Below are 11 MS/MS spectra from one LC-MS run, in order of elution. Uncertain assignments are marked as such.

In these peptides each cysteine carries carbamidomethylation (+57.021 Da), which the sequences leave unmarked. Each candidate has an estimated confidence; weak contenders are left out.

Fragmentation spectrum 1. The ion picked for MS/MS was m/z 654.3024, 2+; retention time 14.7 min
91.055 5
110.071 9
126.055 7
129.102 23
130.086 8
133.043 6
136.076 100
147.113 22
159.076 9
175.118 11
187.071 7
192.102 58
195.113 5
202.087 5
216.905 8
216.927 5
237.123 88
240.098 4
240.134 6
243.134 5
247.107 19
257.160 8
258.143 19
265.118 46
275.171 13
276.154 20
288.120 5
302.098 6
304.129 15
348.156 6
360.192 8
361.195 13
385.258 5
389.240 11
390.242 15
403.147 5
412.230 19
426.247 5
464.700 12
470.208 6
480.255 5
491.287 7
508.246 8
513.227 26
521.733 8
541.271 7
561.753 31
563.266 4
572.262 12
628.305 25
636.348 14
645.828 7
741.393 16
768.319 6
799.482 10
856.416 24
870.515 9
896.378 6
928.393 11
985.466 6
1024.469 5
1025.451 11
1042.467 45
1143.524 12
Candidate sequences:
#1 YTGEDLSEHQK isolated at M+1 [99%]
Peak labels:
110.071,imm. H
129.102,y1-H2O
130.086,y1-NH3
136.076,imm. Y
147.113,y1
159.076,TG internal
187.071,GE internal
237.123,a2
247.107,b2-H2O
257.160,y2-H2O
258.143,y2-NH3
265.118,b2
275.171,y2
288.120,TGE internal
302.098,GED internal
304.129,b3-H2O
403.147,TGED internal
412.230,y3
513.227,y9-NH3^2
541.271,y4
563.266,y10-H2O^2
572.262,y10^2
628.305,y5
741.393,y6
856.416,y7
985.466,y8
1024.469,y9-H2O
1025.451,y9-NH3
1042.467,y9
1143.524,y10

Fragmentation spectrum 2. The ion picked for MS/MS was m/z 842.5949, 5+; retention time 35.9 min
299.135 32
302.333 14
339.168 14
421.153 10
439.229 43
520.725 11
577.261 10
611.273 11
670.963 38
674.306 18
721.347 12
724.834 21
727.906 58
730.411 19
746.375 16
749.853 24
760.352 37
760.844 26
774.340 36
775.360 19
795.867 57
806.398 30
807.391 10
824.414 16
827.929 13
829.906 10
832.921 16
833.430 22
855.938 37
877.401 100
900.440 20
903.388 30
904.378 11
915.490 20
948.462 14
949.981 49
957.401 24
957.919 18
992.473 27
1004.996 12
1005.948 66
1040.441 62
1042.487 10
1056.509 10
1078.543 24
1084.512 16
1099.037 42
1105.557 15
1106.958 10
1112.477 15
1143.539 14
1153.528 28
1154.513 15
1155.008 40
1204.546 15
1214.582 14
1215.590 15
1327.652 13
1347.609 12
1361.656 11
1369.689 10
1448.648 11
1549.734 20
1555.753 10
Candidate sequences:
#1 STGPVDAYHSHINAVHIVPSNPCYAATGHIHEYGDYTR isolated at M+2 [90%]
Peak labels:
299.135,PSN internal
421.153,PCY internal
439.229,y3
520.725,y8^2
577.261,y9^2
611.273,y5
670.963,y17^3
674.306,y11^2
724.834,y12^2
760.352,y13^2
774.340,y6
775.360,b15^2
795.867,y14^2
877.401,y15^2
900.440,b17^2
903.388,y7
949.981,b18^2
957.401,y16^2
1005.948,y17^2
1040.441,y8
1056.509,b30^3
1099.037,b21^2
1153.528,y9
1155.008,y20^2
1204.546,y21^2
1347.609,y11
1448.648,y12
1549.734,b15

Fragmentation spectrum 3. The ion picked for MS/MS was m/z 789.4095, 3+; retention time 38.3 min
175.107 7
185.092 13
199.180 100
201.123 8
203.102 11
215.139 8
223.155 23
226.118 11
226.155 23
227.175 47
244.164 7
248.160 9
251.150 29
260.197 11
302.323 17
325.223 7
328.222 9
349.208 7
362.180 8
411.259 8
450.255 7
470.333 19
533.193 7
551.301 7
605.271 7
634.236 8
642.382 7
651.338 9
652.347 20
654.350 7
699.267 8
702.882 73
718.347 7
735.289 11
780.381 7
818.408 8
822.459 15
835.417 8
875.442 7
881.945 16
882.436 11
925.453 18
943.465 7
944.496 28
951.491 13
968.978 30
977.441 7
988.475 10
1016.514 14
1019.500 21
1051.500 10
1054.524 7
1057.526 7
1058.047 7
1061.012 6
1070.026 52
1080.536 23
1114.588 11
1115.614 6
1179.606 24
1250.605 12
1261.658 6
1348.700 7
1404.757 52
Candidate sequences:
#1 LLTTSSWGDPKVEEGLTTTTTK isolated at M+1 [90%]
Peak labels:
175.107,y3^2
185.092,TT-H2O internal
199.180,a2
203.102,TT internal
215.139,LT internal
226.155,PK internal
227.175,b2
248.160,y2
325.223,PKV internal
328.222,b3
349.208,y3
411.259,b4-H2O
450.255,y4
551.301,y5
652.347,y6
654.350,y12^2
702.882,y13^2
780.381,y15-NH3^2
822.459,y8
881.945,y16^2
925.453,y17^2
951.491,y9
968.978,y18^2
1019.500,y19^2
1061.012,y20-H2O^2
1070.026,y20^2
1080.536,y10
1179.606,y11
1404.757,y13

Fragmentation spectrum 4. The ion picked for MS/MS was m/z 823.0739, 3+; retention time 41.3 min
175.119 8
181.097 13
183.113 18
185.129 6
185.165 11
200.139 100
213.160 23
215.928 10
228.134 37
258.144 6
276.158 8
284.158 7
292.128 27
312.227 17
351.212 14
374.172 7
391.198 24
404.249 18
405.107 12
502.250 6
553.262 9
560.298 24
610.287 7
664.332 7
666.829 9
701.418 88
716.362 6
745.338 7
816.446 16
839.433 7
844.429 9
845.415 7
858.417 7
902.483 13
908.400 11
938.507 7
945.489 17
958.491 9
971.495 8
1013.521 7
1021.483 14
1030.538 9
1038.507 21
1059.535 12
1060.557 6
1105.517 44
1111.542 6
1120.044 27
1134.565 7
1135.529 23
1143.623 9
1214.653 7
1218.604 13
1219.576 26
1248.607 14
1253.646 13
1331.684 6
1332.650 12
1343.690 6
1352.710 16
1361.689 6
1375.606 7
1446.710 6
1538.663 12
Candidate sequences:
#1 NLYSGDKIEDLLCEDPSIKEK isolated at M+1 [99%]
Peak labels:
200.139,a2
228.134,b2
258.144,y2-H2O
276.158,y2
351.212,y6^2
374.172,b3-NH3
391.198,b3
404.249,y3
405.107,CED internal
553.262,y9^2
701.418,y6
816.446,y7
945.489,y8
1038.507,y18^2
1105.517,y9
1120.044,y19^2
1135.529,b10
1218.604,y10
1248.607,b11
1331.684,y11
1343.690,b12-H2O
1361.689,b12
1446.710,y12

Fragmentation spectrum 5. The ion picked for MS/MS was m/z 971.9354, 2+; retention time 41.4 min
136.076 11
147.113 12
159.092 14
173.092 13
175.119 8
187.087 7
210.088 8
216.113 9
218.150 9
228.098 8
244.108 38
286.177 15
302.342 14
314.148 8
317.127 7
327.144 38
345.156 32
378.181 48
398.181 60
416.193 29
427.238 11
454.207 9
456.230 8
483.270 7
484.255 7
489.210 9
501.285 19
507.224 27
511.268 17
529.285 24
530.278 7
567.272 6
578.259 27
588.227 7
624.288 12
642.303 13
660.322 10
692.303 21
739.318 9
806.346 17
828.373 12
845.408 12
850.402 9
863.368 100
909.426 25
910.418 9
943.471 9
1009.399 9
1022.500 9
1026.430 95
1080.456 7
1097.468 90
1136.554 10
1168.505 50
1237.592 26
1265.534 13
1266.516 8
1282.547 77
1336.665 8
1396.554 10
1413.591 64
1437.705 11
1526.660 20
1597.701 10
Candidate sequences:
#1 GWTALMNAAYGNNAECAK isolated at M+1 [99%]
Peak labels:
136.076,imm. Y
147.113,y1
159.092,imm. W
173.092,TA internal
216.113,a2
218.150,y2
244.108,b2
286.177,TAL internal
317.127,MNA internal
327.144,b3-H2O
345.156,b3
378.181,y3
398.181,b4-H2O
416.193,b4
489.210,y4-H2O
507.224,y4
511.268,b5-H2O
578.259,y5
642.303,b6-H2O
660.322,b6
692.303,y6
806.346,y7
828.373,b8-NH3
863.368,y8
1009.399,y9-NH3
1026.430,y9
1097.468,y10
1168.505,y11
1265.534,y12-NH3
1282.547,y12
1396.554,y13-NH3
1413.591,y13
1526.660,y14
1597.701,y15

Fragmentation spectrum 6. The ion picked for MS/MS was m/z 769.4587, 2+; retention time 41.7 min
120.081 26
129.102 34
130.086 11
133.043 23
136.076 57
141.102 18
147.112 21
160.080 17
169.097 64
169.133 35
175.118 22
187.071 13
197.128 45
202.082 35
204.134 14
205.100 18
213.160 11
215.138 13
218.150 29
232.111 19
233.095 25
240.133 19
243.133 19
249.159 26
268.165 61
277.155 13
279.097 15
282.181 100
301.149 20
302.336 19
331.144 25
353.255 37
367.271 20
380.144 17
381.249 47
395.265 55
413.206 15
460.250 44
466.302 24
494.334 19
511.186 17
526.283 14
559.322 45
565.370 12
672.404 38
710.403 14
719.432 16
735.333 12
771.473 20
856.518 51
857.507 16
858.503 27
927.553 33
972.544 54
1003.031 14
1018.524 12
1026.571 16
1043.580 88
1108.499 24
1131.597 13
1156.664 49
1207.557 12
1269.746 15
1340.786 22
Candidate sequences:
#1 VPALLANSVIVNQAK isolated at M+1 [99%]
Peak labels:
129.102,y1-H2O
130.086,y1-NH3
141.102,PA-CO internal
147.112,y1
169.097,PA internal
169.133,a2
197.128,b2
202.082,NS internal
213.160,VI internal
218.150,y2
268.165,b3
282.181,PAL internal
301.149,NSV internal
353.255,a4
381.249,b4
395.265,PALL internal
460.250,y4
466.302,PALLA internal
494.334,b5
559.322,y5
565.370,b6
672.404,y6
719.432,y14^2
771.473,y7
858.503,y8
972.544,y9
1043.580,y10
1156.664,y11
1269.746,y12
1340.786,y13

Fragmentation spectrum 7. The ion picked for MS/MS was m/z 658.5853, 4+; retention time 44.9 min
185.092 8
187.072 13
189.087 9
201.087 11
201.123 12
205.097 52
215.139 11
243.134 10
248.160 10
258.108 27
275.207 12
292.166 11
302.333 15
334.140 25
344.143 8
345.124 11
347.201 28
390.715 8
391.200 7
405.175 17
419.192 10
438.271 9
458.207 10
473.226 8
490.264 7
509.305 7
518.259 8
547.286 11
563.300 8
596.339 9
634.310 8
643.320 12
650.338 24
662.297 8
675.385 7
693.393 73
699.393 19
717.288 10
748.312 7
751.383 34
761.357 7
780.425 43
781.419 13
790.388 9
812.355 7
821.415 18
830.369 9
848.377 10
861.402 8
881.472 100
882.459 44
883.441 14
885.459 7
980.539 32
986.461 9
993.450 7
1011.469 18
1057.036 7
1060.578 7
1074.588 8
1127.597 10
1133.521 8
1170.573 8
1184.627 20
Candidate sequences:
#1 FGEALDDLKPSCLGFVTSPSAYKK isolated at M+1 [99%]
Peak labels:
185.092,PS internal
187.072,GE internal
189.087,TS internal
201.087,EA internal
201.123,VT internal
205.097,b2
258.108,GEA internal
275.207,y2
292.166,YK internal
334.140,b3
344.143,LDD internal
345.124,PSC internal
347.201,y6^2
390.715,y7^2
405.175,b4
419.192,PSAY internal
438.271,y3
458.207,PSCL internal
490.264,a5
509.305,y4
518.259,b5
547.286,PSAYK internal
596.339,y5
662.297,PSCLGF internal
675.385,y6-H2O
693.393,y6
748.312,b7
780.425,y7
821.415,y15^2
861.402,b8
881.472,y8
885.459,y16^2
980.539,y9
1057.036,y19^2
1127.597,y10
1184.627,y11

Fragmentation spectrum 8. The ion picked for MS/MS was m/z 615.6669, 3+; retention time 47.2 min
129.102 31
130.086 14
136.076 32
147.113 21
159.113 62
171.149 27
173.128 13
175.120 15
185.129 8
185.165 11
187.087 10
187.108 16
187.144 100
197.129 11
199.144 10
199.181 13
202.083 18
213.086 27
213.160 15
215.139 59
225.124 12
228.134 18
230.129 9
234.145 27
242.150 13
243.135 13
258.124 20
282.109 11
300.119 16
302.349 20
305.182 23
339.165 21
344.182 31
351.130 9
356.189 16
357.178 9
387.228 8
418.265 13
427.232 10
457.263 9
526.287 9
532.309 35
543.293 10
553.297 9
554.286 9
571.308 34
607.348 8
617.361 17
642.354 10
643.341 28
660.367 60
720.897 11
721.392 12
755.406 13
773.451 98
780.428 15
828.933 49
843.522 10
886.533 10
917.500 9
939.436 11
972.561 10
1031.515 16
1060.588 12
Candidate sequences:
#1 TLELNPDSSIIQNLASK isolated at M+2 [99%]
Peak labels:
129.102,y1-H2O
130.086,y1-NH3
147.113,y1
185.129,LA internal
187.144,a2
197.129,b2-H2O
213.086,PD internal
215.139,b2
225.124,LE-H2O internal
228.134,LN internal
234.145,y2
242.150,IQ internal
243.135,LE internal
282.109,PDS-H2O internal
300.119,PDS internal
305.182,y3
339.165,ELN-H2O internal
344.182,b3
357.178,ELN internal
387.228,y7^2
418.265,y4
427.232,QNLA internal
457.263,b4
532.309,y5
553.297,b5-H2O
554.286,b5-NH3
571.308,b5
642.354,y6-H2O
643.341,y6-NH3
660.367,y6
773.451,y7
886.533,y8
939.436,b9-H2O
1060.588,y10

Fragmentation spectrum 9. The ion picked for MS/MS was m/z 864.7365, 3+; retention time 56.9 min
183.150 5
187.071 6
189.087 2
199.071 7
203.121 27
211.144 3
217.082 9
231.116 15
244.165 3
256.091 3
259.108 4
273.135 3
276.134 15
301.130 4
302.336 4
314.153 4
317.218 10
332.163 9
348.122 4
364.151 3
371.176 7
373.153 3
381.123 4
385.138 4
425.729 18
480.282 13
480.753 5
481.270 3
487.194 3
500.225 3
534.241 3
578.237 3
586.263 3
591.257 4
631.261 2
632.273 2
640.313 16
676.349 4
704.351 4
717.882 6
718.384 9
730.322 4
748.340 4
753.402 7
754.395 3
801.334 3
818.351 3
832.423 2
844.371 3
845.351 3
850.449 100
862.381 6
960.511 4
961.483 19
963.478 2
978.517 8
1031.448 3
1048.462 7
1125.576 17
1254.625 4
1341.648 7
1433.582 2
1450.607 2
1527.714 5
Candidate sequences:
#1 MVTMDGLNW[Oxidation]GESEFQPLCYGLK isolated at M+1 [90%]
Peak labels:
183.150,PL-CO internal
187.071,GE internal
189.087,ES-CO internal
199.071,ES-H2O internal
203.121,a2
211.144,PL internal
217.082,ES internal
231.116,b2
276.134,FQ internal
314.153,b3-H2O
317.218,y3
332.163,b3
348.122,TMD internal
364.151,SEF internal
371.176,PLC internal
381.123,CYG internal
425.729,y7^2
480.282,y4
534.241,PLCY internal
578.237,b5
591.257,PLCYG internal
640.313,y5
730.322,b7-H2O
748.340,b7
753.402,y6
844.371,b8-H2O
845.351,b8-NH3
850.449,y7
862.381,b8
961.483,y8-NH3
978.517,y8
1125.576,y9
1254.625,y10
1341.648,y11
1527.714,y13

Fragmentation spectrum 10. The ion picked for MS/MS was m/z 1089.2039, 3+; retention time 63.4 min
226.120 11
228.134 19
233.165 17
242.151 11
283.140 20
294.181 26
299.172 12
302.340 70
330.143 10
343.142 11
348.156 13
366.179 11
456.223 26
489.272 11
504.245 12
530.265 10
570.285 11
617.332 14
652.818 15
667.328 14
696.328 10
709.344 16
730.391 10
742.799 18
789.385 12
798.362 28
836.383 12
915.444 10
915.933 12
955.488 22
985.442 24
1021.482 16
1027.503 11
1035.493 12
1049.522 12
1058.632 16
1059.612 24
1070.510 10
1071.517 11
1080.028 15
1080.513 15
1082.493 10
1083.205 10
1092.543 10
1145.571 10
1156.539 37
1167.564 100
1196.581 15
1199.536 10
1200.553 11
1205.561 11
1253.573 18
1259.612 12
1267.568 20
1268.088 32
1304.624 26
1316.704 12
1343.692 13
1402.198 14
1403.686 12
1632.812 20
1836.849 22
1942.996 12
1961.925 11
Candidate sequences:
#1 FLQDLIHSELCYINTLHPDFVASQEFK isolated at M+1 [90%]
Peak labels:
233.165,a2
294.181,y2
504.245,b4
617.332,b5
652.818,y11^2
709.344,y6
915.444,b15-H2O^2
915.933,b15-NH3^2
955.488,y8
1049.522,b17^2
1070.510,y9
1071.517,y9 M+1
1083.205,parent-NH3^3
1167.564,y10
1268.088,y21^2
1304.624,y11
1632.812,b13
1942.996,b16-H2O

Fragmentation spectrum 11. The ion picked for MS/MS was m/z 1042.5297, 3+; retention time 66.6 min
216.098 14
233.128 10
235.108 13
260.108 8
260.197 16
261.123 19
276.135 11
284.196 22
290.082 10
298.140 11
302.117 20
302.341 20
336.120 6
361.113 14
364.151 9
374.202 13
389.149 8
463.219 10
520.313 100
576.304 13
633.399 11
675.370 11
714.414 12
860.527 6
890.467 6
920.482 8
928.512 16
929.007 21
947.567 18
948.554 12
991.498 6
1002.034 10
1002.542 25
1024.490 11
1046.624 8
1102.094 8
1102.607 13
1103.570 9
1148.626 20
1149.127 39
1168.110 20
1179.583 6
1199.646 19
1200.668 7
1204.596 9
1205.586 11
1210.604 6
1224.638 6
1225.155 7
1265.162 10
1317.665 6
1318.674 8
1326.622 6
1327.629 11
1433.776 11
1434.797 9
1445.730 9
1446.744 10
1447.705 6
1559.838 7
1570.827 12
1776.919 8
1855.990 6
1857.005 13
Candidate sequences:
#1 DTVCEALMSIFPSLLQINNSNSVSAQKR isolated at M+3 [60%]
Peak labels:
298.140,b3-H2O
928.512,y17^2
929.007,y17^2 M+1
1002.034,y18^2
1002.542,y18^2 M+1
1102.094,y20^2
1204.596,y11
1317.665,y12
1318.674,y12 M+1
1445.730,y13
1446.744,y13 M+1
1855.990,y17
1857.005,y17 M+1

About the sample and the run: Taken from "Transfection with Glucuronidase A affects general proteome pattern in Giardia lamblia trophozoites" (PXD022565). The sample was sourced from Giardia duodenalis assemblage B. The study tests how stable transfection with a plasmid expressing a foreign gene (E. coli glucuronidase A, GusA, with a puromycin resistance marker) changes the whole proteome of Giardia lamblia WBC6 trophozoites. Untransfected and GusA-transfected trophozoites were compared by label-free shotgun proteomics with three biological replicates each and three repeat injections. Conditions of this sample: strain: WBC6; material: trophozoites; genotype: wild type (untransfected); medium: modified TYI-S-33. The digest was prepared with trypsin. For these measurements the instrument was Q Exactive HF and fragmentation was done by HCD.